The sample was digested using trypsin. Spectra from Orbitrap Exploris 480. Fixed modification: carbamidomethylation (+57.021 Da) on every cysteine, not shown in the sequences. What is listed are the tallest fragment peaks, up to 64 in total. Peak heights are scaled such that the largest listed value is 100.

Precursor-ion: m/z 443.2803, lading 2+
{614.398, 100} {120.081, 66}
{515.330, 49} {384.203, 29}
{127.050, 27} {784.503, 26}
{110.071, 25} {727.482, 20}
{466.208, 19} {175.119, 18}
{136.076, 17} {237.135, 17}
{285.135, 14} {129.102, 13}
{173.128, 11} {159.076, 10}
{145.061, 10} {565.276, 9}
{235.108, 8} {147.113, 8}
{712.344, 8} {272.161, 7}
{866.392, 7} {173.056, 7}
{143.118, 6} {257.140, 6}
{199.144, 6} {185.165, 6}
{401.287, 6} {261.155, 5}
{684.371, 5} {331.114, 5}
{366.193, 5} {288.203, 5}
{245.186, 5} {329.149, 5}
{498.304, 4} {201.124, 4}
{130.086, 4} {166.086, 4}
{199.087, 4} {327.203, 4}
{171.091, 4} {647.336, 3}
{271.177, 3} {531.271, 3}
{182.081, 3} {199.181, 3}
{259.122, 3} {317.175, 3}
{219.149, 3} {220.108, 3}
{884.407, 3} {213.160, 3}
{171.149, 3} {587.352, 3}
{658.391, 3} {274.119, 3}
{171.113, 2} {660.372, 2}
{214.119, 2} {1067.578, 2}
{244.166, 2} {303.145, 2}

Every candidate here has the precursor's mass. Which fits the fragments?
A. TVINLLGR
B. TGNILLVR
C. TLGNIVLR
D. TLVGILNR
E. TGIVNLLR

E. Compare the matched b and y ions: 3 for A, 4 for B, 5 for C, 3 for D and 9 for E.

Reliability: 99%
Explained peaks: y1 +R = 175.119; y2 +L = 288.203; y3 +L = 401.287; y4 +N = 515.330; y5 +V = 614.398; y6 +I = 727.482; y7 +G = 784.503; b2 +TG = 159.076; b3 +I = 272.161; y2-NH3 = 271.177; y4-NH3 = 498.304; a3 = 244.166; int. IVN = 327.203